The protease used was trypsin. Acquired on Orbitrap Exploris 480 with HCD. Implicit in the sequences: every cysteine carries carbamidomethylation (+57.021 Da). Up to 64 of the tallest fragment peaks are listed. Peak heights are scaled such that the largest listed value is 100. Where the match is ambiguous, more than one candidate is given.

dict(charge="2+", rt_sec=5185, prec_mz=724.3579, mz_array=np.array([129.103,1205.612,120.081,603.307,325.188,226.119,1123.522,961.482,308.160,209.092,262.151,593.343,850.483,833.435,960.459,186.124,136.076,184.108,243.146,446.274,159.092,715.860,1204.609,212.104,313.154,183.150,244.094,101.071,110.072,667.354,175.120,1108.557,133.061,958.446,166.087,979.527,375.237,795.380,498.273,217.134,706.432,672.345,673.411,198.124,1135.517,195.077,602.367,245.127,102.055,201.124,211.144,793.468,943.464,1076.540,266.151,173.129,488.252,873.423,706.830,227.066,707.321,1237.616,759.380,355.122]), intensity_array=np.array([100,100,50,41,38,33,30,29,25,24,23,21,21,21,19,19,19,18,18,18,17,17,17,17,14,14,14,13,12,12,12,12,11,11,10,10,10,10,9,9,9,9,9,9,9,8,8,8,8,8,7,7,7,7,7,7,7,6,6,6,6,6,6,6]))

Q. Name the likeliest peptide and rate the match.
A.
1. NPIYSNNFGKFF (confidence 99%)

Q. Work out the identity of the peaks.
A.
mz,ion
166.087,y1
313.154,y2
498.273,y4
759.380,y6
873.423,y7
960.459,y8
1123.522,y9
212.104,b2
325.188,b3
488.252,b4
195.077,b2-17
308.160,b3-17
184.108,a2
120.081,F immonium
136.076,Y immonium

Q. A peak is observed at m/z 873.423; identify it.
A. The peak at m/z 873.423 is assigned to y7, which represents the last 7 residues (NNFGKFF), charge 1+.

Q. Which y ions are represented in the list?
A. y1, y2, y4, y6, y7, y8 and y9.